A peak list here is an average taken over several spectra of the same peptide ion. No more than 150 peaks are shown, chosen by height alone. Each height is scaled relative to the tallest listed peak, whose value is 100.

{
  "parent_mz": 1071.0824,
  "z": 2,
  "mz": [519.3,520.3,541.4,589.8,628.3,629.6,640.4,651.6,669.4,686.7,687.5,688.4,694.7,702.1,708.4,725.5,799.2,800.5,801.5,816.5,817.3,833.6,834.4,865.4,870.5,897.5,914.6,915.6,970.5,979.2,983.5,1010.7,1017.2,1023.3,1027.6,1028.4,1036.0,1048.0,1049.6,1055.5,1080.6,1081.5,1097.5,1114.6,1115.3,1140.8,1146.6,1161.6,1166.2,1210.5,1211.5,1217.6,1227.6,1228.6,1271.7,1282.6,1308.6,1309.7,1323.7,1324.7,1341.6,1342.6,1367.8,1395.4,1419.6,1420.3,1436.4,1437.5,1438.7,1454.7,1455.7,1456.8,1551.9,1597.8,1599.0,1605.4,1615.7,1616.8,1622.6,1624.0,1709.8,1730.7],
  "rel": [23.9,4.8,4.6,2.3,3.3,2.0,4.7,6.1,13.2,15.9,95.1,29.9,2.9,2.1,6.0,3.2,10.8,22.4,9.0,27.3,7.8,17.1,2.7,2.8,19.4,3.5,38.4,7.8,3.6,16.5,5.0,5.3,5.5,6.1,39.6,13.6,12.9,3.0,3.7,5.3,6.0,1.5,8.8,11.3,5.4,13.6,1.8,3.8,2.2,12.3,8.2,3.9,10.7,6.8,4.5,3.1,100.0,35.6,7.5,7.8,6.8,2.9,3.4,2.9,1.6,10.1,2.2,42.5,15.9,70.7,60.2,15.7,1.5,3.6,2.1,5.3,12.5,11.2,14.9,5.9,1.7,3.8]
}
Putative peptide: AINLNC(cam)FPALLNIPAPQFK [0.99]
Modifications: carbamidomethylation on C6 | Formula: C100H157N25O25S | Calculated monoisotopic mass: 2140.1503 Da | Intensity explained: 67% | Taxon: Schizosaccharomyces pombe | Order not fixed by the main ion series: N3-N5, C6-F7, P8-A9, P16-K19
Peaks accounted for: 1308.6 = y12 | 687.5 = y6 | 1454.7 = b13 | 1027.6 = y9 | 914.6 = y8 | 1309.7 = y12 isotope | 688.4 = y6 isotope | 816.5 = b7-17 | 519.3 = y4 | 800.5 = y7 | 833.6 = b7 | 979.2 = y17^2+ | 1140.8 = y10 | 1028.4 = y9 isotope | 669.4 = b6-17 or y6-18 | 1036.0 = y18^2+ | 1615.7 = y14 | 1210.5 = b11-17 | 1114.6 = b10 | 1616.8 = y14 isotope | 1227.6 = b11 | 801.5 = y7 isotope | 1097.5 = b10-17 | 1211.5 = b11-17 isotope | 915.6 = y8 isotope | 1324.7 = b12-17 | 1323.7 = b12-18 | 1341.6 = b12 | 1228.6 = b11 isotope | 1010.7 = y9-17 | 983.5 = b9-18 | 520.3 = y4 isotope | 897.5 = y8-17 | 1342.6 = b12 isotope | 834.4 = b7 isotope | 1551.9 = b14

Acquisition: The sample originates from Schizosaccharomyces pombe. Peptide fragmentation: CID. Fragment tolerance: 0.5 m/z.